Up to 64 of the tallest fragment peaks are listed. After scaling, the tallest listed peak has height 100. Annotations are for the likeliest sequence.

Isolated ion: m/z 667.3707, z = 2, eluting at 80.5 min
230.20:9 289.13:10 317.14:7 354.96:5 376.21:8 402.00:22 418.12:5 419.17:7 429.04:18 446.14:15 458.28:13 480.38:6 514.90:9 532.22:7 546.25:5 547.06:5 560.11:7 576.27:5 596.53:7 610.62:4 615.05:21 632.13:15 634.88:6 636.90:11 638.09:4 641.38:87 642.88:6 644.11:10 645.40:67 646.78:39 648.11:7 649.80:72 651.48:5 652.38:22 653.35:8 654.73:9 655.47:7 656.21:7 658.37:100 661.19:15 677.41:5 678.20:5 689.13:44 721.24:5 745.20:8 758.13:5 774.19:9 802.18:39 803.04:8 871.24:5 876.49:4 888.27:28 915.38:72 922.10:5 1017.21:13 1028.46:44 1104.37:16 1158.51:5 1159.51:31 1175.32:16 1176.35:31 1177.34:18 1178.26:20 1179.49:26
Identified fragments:
419.17	y3
645.40	y5
774.19	y6
888.27	y7
1017.21	y8
317.14	b1
446.14	b2
560.11	b3
689.13	b4
802.18	b5
915.38	b6
1028.46	b7
1159.51	b8
402.00	y3-NH3
289.13	a1
418.12	a2
661.19	a4
658.37	p-H2O++
803.04	b5 isotope
Candidate: [+229.1629]-SENELILMR [99%]
Chemical formula: C54[13C]4H101N14[15N]O18S
Precursor mass error: -0.4 ppm
Matched intensity: 47%
Protein: RUN and FYVE domain-containing protein 2 (Rufy2, Q8R4C2)
Residues: 260-268
Species: Mus musculus

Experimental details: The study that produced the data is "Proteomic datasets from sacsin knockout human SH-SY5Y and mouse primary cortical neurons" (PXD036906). Taxon: Mus musculus. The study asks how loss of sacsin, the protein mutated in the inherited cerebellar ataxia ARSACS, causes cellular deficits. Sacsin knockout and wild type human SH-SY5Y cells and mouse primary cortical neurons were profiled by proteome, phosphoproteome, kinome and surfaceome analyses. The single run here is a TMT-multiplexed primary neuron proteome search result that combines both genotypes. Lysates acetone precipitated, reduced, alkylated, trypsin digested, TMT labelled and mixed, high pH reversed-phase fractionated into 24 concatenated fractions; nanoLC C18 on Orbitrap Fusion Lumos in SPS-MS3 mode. Protein digestion was performed with trypsin. Acquired with CID fragmentation. The fragment scans are low resolution (about ±0.5 m/z).